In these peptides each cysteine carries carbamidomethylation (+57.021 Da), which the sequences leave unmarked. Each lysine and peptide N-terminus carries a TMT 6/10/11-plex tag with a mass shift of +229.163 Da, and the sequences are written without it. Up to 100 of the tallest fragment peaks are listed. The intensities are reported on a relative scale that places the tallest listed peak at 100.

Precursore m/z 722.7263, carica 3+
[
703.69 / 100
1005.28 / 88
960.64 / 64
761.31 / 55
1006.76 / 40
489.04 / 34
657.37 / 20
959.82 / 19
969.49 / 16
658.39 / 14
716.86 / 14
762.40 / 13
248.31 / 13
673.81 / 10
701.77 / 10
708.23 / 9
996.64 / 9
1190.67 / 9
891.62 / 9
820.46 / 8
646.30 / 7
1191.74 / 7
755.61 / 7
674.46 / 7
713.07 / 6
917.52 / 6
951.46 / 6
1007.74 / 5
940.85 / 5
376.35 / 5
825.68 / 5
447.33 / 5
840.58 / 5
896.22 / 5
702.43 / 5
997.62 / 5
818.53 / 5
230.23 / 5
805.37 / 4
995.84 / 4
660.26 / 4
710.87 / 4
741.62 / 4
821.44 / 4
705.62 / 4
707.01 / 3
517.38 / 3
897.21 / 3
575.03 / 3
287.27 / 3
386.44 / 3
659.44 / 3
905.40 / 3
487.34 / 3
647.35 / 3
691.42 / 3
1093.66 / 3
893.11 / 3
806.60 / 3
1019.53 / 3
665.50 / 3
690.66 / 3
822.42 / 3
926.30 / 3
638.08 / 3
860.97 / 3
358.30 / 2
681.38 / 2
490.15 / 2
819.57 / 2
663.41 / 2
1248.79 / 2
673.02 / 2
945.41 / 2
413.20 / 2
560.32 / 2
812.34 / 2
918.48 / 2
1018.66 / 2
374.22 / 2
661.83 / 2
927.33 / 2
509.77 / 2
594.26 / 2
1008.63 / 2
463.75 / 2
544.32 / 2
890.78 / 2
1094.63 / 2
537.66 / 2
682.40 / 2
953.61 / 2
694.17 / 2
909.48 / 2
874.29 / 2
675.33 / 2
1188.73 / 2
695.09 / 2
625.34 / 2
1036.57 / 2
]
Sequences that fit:
1) GVMEDGVTGDRYPLAK: 0.99
Mods: only the fixed ones | Chemical formula: C89[13C]8H158N22[15N]2O29S | Calculated monoisotopic mass: 2165.1556 Da | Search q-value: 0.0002 | Order not fixed by the main ion series: V2-M3, G6-V7, T8-D10
Interpreted peaks: b1 = 287.27, y1 = 376.35, y2 = 447.33, y6++ = 489.04, b3 = 517.38, y3 = 560.32, b4 = 646.30, b4 iso1 = 647.35, y4 = 657.37, b11++ = 673.81, y11++ = 703.69, precursor-H2O+++ = 716.86, b5 = 761.31, b5 iso1 = 762.40, y5 = 820.46, y5 iso1 = 821.44, b7 = 917.52, b7 iso1 = 918.48, b10 = 1190.67, b10 iso1 = 1191.74

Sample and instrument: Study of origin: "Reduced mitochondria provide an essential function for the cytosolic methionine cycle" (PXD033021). The sample under study is from Paratrimastix pyriformis. Sample conditions: material: cells; tmt channels: differential centrifugation subcellular fractions (LOPIT). Proteins were cut into peptides with trypsin. The spectra come from Orbitrap Fusion, and fragmentation was by CID. MS2 resolution: low (0.5 m/z tolerance).